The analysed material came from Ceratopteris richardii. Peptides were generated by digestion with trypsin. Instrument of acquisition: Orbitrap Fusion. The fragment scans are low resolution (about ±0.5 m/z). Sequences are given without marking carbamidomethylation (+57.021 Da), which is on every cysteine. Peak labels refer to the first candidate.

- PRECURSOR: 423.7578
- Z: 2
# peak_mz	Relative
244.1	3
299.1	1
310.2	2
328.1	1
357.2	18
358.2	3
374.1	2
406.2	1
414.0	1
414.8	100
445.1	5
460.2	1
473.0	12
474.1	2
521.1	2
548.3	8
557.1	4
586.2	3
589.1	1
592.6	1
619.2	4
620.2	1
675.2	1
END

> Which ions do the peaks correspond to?
414.8 → precursor-H2O^2
357.2 → y3
473.0 → b4-NH3
619.2 → y5
244.1 → y2
358.2 → y3 M+1
586.2 → b5-NH3
474.1 → b4-NH3 M+1
620.2 → y5 M+1

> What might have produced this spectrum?
QVYVLPK
Reliability: 90%

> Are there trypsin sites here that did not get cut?
Zero missed sites.

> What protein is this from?
Adenosylhomocysteinase (KP509_16G063500, A0A8T2SZE1), residues 435 to 441; it is shared, with other genes numbering 2.